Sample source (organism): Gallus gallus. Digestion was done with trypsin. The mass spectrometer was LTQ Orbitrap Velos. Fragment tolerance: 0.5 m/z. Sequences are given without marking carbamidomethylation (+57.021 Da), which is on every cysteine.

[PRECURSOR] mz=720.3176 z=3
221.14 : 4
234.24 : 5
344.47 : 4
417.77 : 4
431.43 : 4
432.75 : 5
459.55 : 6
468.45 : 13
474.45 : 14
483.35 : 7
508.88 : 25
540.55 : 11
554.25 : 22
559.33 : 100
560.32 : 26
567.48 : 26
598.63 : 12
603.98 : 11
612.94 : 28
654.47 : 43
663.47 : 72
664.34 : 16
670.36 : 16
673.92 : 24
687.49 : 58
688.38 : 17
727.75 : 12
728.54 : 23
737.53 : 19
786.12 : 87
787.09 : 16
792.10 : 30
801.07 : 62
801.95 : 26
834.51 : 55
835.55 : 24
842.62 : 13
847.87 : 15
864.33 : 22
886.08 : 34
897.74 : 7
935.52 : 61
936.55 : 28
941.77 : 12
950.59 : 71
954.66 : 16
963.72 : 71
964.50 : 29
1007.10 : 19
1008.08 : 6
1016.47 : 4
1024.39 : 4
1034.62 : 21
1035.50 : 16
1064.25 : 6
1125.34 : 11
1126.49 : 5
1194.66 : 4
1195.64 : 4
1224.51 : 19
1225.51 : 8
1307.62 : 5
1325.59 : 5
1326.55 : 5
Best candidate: HFDGEDYTCVTFQPDLSK (very strong, 99%)
Chemical formula: C95H135N23O33S; Theoretical neutral mass: 2157.9313 Da; Precursor error: -0.2 ppm; Intensity explained: 66%; Cleavages seen: 9 of 17; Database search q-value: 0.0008; Protein match: DNA topoisomerase 2-alpha (TOP2A, O42130); Position in protein: 209-226
Marked peaks: 559.33 -> y5 | 663.47 -> b11++ | 963.72 -> b16++ | 801.07 -> b13++ | 935.52 -> y8 | 687.49 -> y6 | 834.51 -> y7 | 654.47 -> b11-H2O++ | 792.10 -> b13-H2O++ | 612.94 -> b10++ | 936.55 -> y8 iso1 | 560.32 -> y5 iso1 | 508.88 -> y9-H2O++ | 835.55 -> y7 iso1 | 554.25 -> b9-H2O++ | 864.33 -> b7 | 1034.62 -> y9 | 1007.10 -> b17++ | 1224.51 -> b10 | 688.38 -> y6 iso1 | 1035.50 -> y9 iso1 | 954.66 -> b16-H2O++ | 670.36 -> y6-NH3 | 468.45 -> y8++ | 727.75 -> b12-H2O++ | 1125.34 -> b9 | 603.98 -> b10-H2O++ | 1225.51 -> b10 iso1 | 483.35 -> b8++ | 1126.49 -> b9 iso1 | 432.75 -> b7++ | 1326.55 -> b11 iso1 | 1325.59 -> b11 | 1307.62 -> b11-H2O | 234.24 -> y2 | 344.47 -> y6++ | 417.77 -> y7++ | 1194.66 -> y10